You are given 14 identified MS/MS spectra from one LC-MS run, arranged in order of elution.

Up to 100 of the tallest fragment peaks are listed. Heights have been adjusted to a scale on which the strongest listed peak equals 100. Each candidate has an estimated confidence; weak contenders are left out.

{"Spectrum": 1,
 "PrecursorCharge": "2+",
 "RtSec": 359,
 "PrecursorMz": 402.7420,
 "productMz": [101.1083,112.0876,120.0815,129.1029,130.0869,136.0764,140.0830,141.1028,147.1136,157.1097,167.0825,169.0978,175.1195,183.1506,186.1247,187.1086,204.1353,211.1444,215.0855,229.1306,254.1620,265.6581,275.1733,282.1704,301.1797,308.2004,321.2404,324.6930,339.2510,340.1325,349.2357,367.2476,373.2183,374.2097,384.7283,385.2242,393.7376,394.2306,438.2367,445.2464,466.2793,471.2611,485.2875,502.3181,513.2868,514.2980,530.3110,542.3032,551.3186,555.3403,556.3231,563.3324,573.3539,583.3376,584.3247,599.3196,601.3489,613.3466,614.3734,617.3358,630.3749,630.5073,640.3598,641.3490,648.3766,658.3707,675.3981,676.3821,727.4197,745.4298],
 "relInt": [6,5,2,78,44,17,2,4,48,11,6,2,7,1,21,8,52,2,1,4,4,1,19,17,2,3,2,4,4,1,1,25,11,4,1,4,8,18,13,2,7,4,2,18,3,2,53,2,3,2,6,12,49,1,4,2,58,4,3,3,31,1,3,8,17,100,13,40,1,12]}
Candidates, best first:
  RPIYAGK, probability 99%
Modified residues: none | Chemical formula: C37H61N11O9 | Mass error: +5.1 ppm | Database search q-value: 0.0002 | Residues the ladder does not order: none
Ions assigned: y1 (147.11), y2 (204.14), y3 (275.17), y4 (438.24), y5 (551.32), y6 (648.38), y6^2+ (324.69), b2 (254.16), b3 (367.25), b4 (530.31), b4^2+ (265.66), b5 (601.35), b5^2+ (301.18), b6 (658.37), y1-H2O (129.10), y1-NH3 (130.09), y2-H2O (186.12), y2-NH3 (187.11), b3-H2O (349.24), b4-NH3 (513.29), b5-H2O (583.34), b5-NH3 (584.32), b6-H2O (640.36), b6-NH3 (641.35), a3 (339.25), a4 (502.32), a5 (573.35), a6 (630.37), prec-H2O^2+ (393.74), prec-NH3^2+ (394.23), internal-PI-CO (183.15), internal-PI (211.14), internal-PIY (374.21), internal-PIYA (445.25), immonium K (101.11), immonium R-NH3 (112.09), immonium Y (136.08)

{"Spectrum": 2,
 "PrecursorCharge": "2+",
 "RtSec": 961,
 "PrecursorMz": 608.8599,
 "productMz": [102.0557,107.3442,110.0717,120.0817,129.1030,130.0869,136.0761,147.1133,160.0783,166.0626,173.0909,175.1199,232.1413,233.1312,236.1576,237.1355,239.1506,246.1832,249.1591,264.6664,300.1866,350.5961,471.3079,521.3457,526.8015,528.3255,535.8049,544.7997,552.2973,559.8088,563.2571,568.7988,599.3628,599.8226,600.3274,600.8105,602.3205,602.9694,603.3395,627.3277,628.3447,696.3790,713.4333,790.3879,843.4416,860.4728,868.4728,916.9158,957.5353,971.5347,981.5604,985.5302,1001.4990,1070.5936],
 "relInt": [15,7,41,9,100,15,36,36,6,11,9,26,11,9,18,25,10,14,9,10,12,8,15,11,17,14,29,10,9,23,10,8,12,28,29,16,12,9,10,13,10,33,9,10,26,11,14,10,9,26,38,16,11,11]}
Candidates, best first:
  VRPDIDFKVK, probability 90%
Modified residues: none | Chemical formula: C56H93N15O15 | Mass error: +6.3 ppm | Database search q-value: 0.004 | Residues the ladder does not order: V1-D6
Ions assigned: y1 (147.11), y2 (246.18), y4 (521.35), b6 (696.38), b7 (843.44), b8 (971.53), b9 (1070.59), b9^2+ (535.80), y1-H2O (129.10), y1-NH3 (130.09), b2-NH3 (239.15), b9-H2O^2+ (526.80), immonium F (120.08)
Probable second peptide in the scan: RLENGGYVESHWETGDAGPAKR, charge 4, m/z 608.05; its peaks: y1 (175.12), y4 (471.31), y5 (528.33), y6 (599.36), b6 (627.33), b7 (790.39), y10 (1001.50)

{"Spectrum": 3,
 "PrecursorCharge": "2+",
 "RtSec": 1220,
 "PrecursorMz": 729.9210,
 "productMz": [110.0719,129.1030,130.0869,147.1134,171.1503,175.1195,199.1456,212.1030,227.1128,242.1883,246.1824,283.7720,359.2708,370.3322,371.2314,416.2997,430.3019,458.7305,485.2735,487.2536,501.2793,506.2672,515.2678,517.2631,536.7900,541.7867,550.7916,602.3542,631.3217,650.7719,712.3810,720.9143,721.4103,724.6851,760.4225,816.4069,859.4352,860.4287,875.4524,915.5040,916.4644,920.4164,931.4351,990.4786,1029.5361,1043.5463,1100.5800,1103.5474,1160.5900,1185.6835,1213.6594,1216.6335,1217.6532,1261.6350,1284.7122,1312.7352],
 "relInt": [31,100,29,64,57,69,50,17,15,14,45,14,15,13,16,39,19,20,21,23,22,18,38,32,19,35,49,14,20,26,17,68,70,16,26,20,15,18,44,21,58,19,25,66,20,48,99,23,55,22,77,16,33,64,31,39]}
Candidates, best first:
  SRETGGTGIGLALVK, probability 90%
Modified residues: none | Chemical formula: C62H111N19O21 | Mass error: +5.0 ppm | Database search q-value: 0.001 | Residues the ladder does not order: S1-I9
Ions assigned: y1 (147.11), y2 (246.18), y3 (359.27), y4 (430.30), b9 (859.44), b10 (916.46), b10^2+ (458.73), b11 (1029.54), b11^2+ (515.27), b12 (1100.58), b12^2+ (550.79), b13 (1213.66), b14 (1312.74), y1-H2O (129.10), y1-NH3 (130.09), b2-NH3 (227.11), b11-H2O^2+ (506.27), b12-H2O^2+ (541.79), prec-H2O^2+ (720.91), prec-NH3^2+ (721.41)
Probable second peptide in the scan: VVTGLDDGTNVEIK, charge 2, m/z 730.39; its peaks: b2 (199.15), y5 (602.35), y7 (760.42), y8 (875.45), y9 (990.48), y11 (1160.59), y12 (1261.64)

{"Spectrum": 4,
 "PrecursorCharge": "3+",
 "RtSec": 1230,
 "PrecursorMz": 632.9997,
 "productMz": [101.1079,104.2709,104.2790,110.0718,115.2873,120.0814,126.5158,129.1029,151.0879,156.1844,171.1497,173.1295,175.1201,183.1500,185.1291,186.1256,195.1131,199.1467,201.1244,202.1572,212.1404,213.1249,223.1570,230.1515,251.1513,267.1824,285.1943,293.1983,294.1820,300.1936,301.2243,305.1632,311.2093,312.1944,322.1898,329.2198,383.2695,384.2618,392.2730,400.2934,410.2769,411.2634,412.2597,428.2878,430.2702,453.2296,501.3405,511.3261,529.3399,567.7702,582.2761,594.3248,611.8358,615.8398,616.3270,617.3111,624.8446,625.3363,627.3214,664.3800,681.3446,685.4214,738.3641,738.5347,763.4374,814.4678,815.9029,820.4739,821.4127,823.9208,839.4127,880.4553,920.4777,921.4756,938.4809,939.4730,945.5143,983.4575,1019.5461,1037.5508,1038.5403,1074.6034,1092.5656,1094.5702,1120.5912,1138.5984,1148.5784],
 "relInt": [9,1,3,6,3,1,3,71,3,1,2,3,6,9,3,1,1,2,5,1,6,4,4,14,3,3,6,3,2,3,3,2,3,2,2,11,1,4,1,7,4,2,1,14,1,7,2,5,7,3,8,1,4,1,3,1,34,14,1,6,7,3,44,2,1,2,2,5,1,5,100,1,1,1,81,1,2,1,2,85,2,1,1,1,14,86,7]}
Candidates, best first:
  HIFDEIANHGVPTYKR, probability 90%
Modified residues: none | Chemical formula: C86H129N25O24 | Mass error: +6.9 ppm | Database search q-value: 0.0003 | Residues the ladder does not order: F3-H9, P12-K15
Ions assigned: y1 (175.12), y5 (664.38), y6 (763.44), y7 (820.47), y14^2+ (823.92), y15^2+ (880.46), b2 (251.15), b10^2+ (567.77), b11^2+ (617.31), a2 (223.16), prec-NH3^3+ (627.32), immonium K (101.11), immonium H (110.07), immonium F (120.08)
Probable second peptide in the scan: KTVVTGVEMFR, charge 2, m/z 633.85; its peaks: b2 (230.15), y2 (322.19), b3 (329.22), b4 (428.29), y3 (453.23), b5 (529.34), y4 (582.28), y5 (681.34), y6 (738.36), b8 (814.47), y7 (839.41), y8 (938.48), b9 (945.51), y9 (1037.55), y10 (1138.60)

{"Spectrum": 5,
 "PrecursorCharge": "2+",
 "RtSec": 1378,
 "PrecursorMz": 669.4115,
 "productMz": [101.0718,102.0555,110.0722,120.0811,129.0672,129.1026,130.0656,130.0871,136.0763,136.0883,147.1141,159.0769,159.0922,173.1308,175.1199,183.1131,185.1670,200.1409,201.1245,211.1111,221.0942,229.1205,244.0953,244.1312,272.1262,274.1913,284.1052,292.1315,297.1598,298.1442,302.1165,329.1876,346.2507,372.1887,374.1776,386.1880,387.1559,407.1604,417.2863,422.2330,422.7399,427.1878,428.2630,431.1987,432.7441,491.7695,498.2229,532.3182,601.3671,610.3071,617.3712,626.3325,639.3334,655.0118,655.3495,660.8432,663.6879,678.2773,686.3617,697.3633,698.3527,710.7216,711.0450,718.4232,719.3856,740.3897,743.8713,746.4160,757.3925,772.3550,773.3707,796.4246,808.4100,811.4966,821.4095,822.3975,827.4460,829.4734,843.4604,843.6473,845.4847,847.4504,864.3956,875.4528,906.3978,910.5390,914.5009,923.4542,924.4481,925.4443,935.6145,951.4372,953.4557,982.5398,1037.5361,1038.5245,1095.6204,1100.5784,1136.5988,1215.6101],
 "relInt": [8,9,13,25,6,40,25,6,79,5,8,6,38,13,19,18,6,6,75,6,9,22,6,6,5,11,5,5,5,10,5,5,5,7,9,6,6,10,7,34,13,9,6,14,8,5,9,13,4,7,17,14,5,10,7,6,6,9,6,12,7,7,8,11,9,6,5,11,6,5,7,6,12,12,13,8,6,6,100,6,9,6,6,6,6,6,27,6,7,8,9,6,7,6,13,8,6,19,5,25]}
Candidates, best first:
  IGTRVPVVLPMR, probability 90%
Modified residues: none | Chemical formula: C60H108N18O14S | Mass error: +5.3 ppm | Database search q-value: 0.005 | Residues the ladder does not order: I1-R4, P6-L9, P10-M11
Ions assigned: y1 (175.12), y7 (811.50), y8 (910.54), b4 (428.26), b9 (935.61), y3-NH3 (386.19)
Probable second peptide in the scan: EVYGADGVDWAPEAEAKAK, charge 3, m/z 669.32; its peaks: y1 (147.11), b2 (229.12), y4 (417.29), y8 (843.46), y9 (914.50), y10 (1100.58), y11 (1215.61)

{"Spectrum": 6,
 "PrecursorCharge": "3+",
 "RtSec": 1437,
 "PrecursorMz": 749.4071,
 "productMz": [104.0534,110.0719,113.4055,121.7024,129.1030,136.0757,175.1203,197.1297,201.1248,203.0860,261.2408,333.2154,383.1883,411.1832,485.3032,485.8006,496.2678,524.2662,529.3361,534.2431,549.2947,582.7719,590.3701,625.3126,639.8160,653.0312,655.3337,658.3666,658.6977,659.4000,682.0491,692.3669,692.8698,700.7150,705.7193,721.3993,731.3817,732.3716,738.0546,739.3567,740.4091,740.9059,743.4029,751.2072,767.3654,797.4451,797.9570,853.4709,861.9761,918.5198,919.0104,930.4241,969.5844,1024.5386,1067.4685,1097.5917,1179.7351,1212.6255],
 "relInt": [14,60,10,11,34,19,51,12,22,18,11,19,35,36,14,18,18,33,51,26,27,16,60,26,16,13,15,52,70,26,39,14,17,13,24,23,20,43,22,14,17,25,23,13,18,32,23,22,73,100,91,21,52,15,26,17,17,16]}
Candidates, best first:
  MAAHLENYHPLPVTLEVRR, probability 99%
Modified residues: none | Chemical formula: C100H160N30O27S | Mass error: +9.1 ppm | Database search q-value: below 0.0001 | Residues the ladder does not order: M1-A2, P12-R18
Ions assigned: y1 (175.12), y8 (969.58), y8^2+ (485.30), y10 (1179.74), y10^2+ (590.37), y13^2+ (797.45), y14^2+ (861.98), y15^2+ (918.52), y16^3+ (658.37), y17^3+ (682.05), b2 (203.09), b4 (411.18), b5 (524.27), b7 (767.37), b8 (930.42), b9 (1067.47), b9^2+ (534.24), b10^2+ (582.77), y14-NH3^2+ (853.47), a4 (383.19), a7 (739.36), prec-H2O^3+ (743.40), internal-PV (197.13), internal-VT (201.12), immonium M (104.05), immonium H (110.07), immonium Y (136.08), y8^2+ isotope (485.80), y16^3+ isotope (658.70)

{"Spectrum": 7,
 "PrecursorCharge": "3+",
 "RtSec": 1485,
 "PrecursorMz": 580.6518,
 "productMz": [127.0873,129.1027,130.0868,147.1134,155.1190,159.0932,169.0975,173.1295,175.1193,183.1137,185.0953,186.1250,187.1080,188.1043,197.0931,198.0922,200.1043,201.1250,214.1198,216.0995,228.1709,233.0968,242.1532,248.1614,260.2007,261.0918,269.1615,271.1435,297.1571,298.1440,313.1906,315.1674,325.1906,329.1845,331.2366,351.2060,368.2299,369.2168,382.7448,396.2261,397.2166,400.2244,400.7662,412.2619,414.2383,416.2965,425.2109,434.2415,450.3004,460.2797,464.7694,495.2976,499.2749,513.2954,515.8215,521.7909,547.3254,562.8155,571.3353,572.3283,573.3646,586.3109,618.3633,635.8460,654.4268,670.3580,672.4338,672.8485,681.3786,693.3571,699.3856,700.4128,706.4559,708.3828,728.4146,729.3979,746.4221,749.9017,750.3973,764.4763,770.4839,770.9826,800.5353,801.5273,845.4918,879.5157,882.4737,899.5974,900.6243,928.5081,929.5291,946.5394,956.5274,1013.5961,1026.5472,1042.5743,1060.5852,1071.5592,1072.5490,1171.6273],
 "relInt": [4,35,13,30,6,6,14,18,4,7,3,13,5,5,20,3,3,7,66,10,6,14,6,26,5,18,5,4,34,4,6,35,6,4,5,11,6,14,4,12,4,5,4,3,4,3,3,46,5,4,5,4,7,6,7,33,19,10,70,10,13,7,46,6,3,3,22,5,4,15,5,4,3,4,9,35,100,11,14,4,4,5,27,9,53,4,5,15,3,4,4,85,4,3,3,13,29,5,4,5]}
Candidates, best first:
  AGILDVEYDYGKIKR, probability 90%
Modified residues: none | Chemical formula: C79H126N20O24 | Mass error: +4.7 ppm | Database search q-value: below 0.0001 | Residues the ladder does not order: A1-I3, Y10-K12, I13-K14
Ions assigned: y1 (175.12), y3 (416.30), y6 (764.48), y6^2+ (382.74), y7 (879.52), y8 (1042.57), y8^2+ (521.79), y9 (1171.63), y9^2+ (586.31), y10^2+ (635.85), y11^2+ (693.36), y12^2+ (749.90), b3 (242.15), y12^2+ isotope (750.40)
Probable second peptide in the scan: VNTVQALWTK, charge 2, m/z 580.33; its peaks: y1 (147.11), b2 (214.12), y2 (248.16), b3 (315.17), b4 (414.24), y3 (434.24), y4 (547.33), y5 (618.36), y6 (746.42), y7 (845.49), y8 (946.54), y9 (1060.59)

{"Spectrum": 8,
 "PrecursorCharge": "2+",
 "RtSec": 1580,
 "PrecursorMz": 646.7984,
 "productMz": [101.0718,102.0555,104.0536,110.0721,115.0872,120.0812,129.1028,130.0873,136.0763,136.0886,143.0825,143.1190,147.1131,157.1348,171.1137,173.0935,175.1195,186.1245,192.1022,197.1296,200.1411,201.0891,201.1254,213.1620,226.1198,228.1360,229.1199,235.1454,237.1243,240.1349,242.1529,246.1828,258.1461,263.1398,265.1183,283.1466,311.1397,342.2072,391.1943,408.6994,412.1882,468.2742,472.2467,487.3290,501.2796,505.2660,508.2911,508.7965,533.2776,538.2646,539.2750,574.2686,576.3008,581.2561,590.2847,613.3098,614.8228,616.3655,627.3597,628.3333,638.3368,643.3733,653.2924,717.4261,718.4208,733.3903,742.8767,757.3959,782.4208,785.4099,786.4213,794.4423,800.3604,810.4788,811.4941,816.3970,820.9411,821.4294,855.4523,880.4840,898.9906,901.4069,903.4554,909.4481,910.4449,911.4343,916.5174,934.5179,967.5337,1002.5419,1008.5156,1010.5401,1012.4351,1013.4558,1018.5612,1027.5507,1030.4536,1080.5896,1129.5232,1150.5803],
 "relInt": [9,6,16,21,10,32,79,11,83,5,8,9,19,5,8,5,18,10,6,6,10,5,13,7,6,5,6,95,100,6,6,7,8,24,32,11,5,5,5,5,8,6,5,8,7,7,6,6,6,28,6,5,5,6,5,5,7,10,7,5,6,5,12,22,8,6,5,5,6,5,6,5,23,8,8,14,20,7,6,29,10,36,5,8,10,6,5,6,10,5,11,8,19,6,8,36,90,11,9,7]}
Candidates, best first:
  YVETFDFSER, probability 99%
Modified residues: none | Chemical formula: C59H81N13O20 | Mass error: +7.9 ppm | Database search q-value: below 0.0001 | Residues the ladder does not order: S8-E9
Ions assigned: y1 (175.12), y3 (391.19), y4 (538.26), y5 (653.29), y6 (800.36), y7 (901.41), y8 (1030.45), y9 (1129.52), b2 (263.14), y8-H2O (1012.44), a2 (235.15), immonium E (102.06), immonium F (120.08), immonium Y (136.08)
Probable second peptide in the scan: TYFYTEAGIVK, charge 2, m/z 646.33; its peaks: y1 (147.11), y2 (246.18), b2 (265.12), b3 (412.19), y5 (487.33), y6 (616.37), y8 (880.48), y9 (1027.55)

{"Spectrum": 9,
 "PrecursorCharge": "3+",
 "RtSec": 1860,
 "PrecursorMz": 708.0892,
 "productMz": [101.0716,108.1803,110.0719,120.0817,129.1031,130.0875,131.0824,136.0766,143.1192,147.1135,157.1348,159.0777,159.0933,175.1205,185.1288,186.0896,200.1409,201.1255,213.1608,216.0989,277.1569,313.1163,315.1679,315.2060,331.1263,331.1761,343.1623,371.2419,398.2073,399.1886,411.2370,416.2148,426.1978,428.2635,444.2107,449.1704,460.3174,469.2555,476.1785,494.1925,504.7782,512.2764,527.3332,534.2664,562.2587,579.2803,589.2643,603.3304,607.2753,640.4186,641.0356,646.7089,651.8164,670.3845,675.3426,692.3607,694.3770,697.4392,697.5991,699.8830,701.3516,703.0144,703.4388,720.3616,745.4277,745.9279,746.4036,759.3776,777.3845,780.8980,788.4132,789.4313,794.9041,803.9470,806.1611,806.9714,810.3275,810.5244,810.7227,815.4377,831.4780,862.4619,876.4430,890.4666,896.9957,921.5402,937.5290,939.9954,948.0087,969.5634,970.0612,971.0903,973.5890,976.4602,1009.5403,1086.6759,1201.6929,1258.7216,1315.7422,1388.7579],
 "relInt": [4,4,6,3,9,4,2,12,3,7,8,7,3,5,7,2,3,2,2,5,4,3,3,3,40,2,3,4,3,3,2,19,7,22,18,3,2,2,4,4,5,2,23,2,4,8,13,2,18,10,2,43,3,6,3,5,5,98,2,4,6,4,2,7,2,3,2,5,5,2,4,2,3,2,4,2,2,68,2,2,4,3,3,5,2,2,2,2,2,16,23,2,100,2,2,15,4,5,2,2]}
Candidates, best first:
  LAPDIVRQVEAVQKDVTIK, probability 90%
Modified residues: none | Chemical formula: C94H164N26O29 | Mass error: +14.1 ppm | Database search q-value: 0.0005 | Residues the ladder does not order: L1-A2, P3-I5, V6-V12, K14-D15, V16-I18
Ions assigned: y1 (147.11), y4 (460.32), y6 (703.44), y7 (831.48), y14^2+ (806.97), y17^2+ (969.56), y17^3+ (646.71), b2 (185.13), y1-H2O (129.10), y1-NH3 (130.09), y12-H2O^2+ (670.38), a2 (157.13), immonium Q (101.07), y17^2+ isotope (970.06)
Probable second peptide in the scan: TGGDIYIGIVGPVR, charge 2, m/z 708.90; its peaks: b2 (159.08), y1 (175.12), b3 (216.10), b4 (331.13), y3 (371.24), y4 (428.26), b5 (444.21), y5 (527.33), b6 (607.28), y6 (640.42), y7 (697.44), b7 (720.36), b8 (777.38), y8 (810.52), b9 (890.47), y9 (973.59), y10 (1086.68), y11 (1201.69), y12 (1258.72), y13 (1315.74)

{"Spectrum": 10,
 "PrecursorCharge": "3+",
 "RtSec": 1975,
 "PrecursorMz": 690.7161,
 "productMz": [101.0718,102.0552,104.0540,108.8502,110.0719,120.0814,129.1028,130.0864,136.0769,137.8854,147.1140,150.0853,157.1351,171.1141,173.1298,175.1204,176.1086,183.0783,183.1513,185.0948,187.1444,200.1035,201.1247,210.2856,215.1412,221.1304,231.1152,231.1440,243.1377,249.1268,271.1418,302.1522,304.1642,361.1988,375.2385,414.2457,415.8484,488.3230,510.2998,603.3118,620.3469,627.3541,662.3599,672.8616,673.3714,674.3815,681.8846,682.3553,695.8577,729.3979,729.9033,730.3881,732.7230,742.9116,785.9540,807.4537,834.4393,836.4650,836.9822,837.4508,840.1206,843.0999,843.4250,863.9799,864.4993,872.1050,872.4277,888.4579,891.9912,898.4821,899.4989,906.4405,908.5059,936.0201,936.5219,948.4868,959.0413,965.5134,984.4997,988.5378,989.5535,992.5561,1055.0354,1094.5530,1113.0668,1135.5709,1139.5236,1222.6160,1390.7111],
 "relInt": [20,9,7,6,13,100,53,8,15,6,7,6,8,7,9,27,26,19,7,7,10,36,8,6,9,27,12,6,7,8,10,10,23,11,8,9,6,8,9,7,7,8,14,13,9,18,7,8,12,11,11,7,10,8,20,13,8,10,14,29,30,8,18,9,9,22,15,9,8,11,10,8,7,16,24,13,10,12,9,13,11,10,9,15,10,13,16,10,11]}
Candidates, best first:
  AQAQTLLDQLEDQKISLR, probability 99%
Modified residues: none | Chemical formula: C88H152N26O31 | Mass error: +7.1 ppm | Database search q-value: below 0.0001 | Residues the ladder does not order: A1-Q2, D8-L10, E11-K14, S16-L17
Ions assigned: y1 (175.12), y3 (375.24), y4 (488.32), y8 (988.54), y11^2+ (672.86), y12^2+ (729.40), y13^2+ (785.95), y14^2+ (836.47), y16^2+ (936.02), b2 (200.10), b3 (271.14), y15-NH3^2+ (891.99), b2-NH3 (183.08), immonium Q (101.07), immonium E (102.06), y12^2+ isotope (729.90), y16^2+ isotope (936.52)
Probable second peptide in the scan: FTALGPLLEKNPLGAHGISFPAQEQYEELKR, charge 5, m/z 691.57; its peaks: b2 (249.13), y6 (837.45), y7 (965.51), y8 (1094.55), y9 (1222.62), y11 (1390.71)

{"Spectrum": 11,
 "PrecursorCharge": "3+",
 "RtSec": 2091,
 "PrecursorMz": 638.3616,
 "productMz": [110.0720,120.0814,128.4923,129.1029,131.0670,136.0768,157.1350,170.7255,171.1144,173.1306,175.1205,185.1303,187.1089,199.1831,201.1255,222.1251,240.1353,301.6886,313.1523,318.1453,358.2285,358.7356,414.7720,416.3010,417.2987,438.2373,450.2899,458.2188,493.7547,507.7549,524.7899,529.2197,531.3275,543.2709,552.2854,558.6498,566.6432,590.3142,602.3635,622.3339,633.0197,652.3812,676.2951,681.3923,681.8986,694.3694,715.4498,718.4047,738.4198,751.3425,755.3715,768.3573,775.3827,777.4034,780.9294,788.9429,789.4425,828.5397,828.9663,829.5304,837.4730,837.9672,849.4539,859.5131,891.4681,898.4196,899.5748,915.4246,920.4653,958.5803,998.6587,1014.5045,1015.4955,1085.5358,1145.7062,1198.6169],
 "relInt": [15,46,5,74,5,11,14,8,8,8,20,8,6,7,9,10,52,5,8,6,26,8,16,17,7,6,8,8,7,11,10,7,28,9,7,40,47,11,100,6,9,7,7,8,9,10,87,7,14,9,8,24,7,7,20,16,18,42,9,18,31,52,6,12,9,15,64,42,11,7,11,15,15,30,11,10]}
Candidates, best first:
  (-17.03)-QKPTNSEFVALLADKLR, probability 99%
Modified residues: cyclisation to pyroglutamate on the N-terminus | Chemical formula: C86H141N23O26 | Mass error: +11.0 ppm | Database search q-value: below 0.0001 | Residues the ladder does not order: Q1-K2, S6-E7, K15-L16
Ions assigned: y1 (175.12), y3 (416.30), y4 (531.33), y5 (602.36), y5^2+ (301.69), y6 (715.45), y6^2+ (358.23), y7 (828.54), y7^2+ (414.77), y8 (899.57), y8^2+ (450.29), y10 (1145.71), y12^2+ (681.39), y13^2+ (738.42), y14^2+ (788.94), y15^2+ (837.47), y15^3+ (558.65), b2 (240.14), b4 (438.24), b5 (552.29), b7 (768.36), b8 (915.42), b8^2+ (458.22), b9 (1014.50), b9^2+ (507.75), b10 (1085.54), b10^2+ (543.27), b11 (1198.62), y15-NH3^2+ (828.97), b2-H2O (222.13), internal-AL-CO (157.14), internal-VA (171.11), internal-AL (185.13), internal-PTN (313.15), internal-PTNSEF (676.30), immonium F (120.08), y12^2+ isotope (681.90), y14^2+ isotope (789.44), y15^2+ isotope (837.97)

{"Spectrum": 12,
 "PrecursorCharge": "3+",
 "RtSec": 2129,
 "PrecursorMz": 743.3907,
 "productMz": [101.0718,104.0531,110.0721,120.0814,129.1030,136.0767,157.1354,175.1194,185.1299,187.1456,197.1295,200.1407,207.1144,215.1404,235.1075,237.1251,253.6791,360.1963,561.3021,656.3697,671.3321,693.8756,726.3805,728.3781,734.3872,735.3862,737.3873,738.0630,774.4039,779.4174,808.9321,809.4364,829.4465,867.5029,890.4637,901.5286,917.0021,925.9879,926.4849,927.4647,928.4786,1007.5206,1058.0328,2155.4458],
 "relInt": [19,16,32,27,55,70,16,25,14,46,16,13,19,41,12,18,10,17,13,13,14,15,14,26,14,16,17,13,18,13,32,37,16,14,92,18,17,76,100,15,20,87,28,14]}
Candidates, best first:
  ITYAYDDDELKKVLETVGR, probability 90%
Modified residues: none | Chemical formula: C99H158N24O34 | Mass error: +5.8 ppm | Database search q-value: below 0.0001 | Residues the ladder does not order: D6-L14, E15-G18
Ions assigned: y1 (175.12), y5 (561.30), y14^2+ (808.93), y15^2+ (890.46), y16^2+ (925.99), y17^2+ (1007.52), y18^2+ (1058.03), b2 (215.14), y6-H2O (656.37), b2-H2O (197.13), b3-H2O (360.20), a2 (187.15), prec-H2O^3+ (737.39), internal-YA-CO (207.11), internal-YA (235.11), immonium Y (136.08), y14^2+ isotope (809.44), y16^2+ isotope (926.48)

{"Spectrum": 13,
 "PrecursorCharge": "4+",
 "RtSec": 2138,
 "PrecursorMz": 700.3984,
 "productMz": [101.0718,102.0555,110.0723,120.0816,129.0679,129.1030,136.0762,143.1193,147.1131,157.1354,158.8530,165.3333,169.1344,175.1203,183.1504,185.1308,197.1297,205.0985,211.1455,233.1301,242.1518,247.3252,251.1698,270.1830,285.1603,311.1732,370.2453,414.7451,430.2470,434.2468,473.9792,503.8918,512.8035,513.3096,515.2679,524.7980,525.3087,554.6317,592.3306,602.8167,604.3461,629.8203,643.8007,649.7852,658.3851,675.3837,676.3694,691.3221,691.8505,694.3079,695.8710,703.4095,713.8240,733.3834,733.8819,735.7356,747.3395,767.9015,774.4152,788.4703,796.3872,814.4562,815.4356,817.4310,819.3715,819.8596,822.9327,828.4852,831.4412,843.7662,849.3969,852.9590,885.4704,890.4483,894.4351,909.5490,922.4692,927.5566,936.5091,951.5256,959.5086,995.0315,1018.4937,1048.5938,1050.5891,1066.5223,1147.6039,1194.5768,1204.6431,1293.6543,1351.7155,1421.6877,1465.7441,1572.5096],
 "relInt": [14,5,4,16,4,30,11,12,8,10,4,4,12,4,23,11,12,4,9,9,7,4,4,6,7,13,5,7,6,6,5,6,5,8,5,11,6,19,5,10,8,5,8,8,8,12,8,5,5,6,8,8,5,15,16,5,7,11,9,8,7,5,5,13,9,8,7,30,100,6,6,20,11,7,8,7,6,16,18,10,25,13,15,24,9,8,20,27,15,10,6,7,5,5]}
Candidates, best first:
  GIKLTSVEVPIPVNFGPAFEGETIRK, probability 90%
Modified residues: none | Chemical formula: C129H208N32O37 | Mass error: +9.5 ppm | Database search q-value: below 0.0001 | Residues the ladder does not order: G1-E8, P12-V13, P17-E20, G21-R25
Ions assigned: y1 (147.11), y6 (703.41), y10 (1147.60), y11 (1204.64), y11^2+ (602.82), y12 (1351.72), y12^2+ (676.37), y13 (1465.74), y13^2+ (733.38), y15^2+ (831.44), y15^3+ (554.63), y16^3+ (592.33), y17^2+ (936.51), b8 (828.49), b8^2+ (414.75), b9 (927.56), b10^2+ (512.80), b20^2+ (1048.59), y1-H2O (129.10), y7-H2O (814.46), y7-NH3 (815.44), y14-NH3^2+ (774.42), y15-NH3^2+ (822.93), b9-H2O (909.55), a2 (143.12), internal-PVN (311.17), internal-PVNFG (515.27), immonium E (102.06), immonium F (120.08), y13^2+ isotope (733.88)

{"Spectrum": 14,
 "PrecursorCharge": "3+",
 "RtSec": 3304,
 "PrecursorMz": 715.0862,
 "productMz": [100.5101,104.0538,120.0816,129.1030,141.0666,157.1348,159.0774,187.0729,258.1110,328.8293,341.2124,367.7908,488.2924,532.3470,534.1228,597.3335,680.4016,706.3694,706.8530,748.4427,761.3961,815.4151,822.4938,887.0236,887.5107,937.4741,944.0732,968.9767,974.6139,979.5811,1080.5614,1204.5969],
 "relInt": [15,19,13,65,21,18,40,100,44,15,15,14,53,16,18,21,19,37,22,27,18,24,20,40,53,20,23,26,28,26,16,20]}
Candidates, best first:
  GEALEEADLLKLIFLPLMK, probability 90%
Modified residues: none | Chemical formula: C100H167N21O28S | Mass error: +16.7 ppm | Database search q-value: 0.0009 | Residues the ladder does not order: G1-E2, E6-K11, F14-L15, P16-K19
Ions assigned: y4 (488.29), y6 (748.44), y8 (974.61), y14^2+ (822.49), y15^2+ (887.02), b2 (187.07), b3 (258.11), y1-H2O (129.10), a2 (159.08), immonium M (104.05), immonium F (120.08)

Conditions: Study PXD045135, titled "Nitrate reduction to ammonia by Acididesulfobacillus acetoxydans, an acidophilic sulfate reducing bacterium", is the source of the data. This sample is of Acididesulfobacillus acetoxydans origin. Sample details: strain: DSM 29876; material: cells; medium: anoxic basal medium with glycerol and yeast extract; time: mid-exponential phase; treatment: nitrate as electron acceptor (20 mM nitrate). Enzyme used for proteolysis: trypsin. Recorded with HCD fragmentation (instrument: Orbitrap Exploris 480).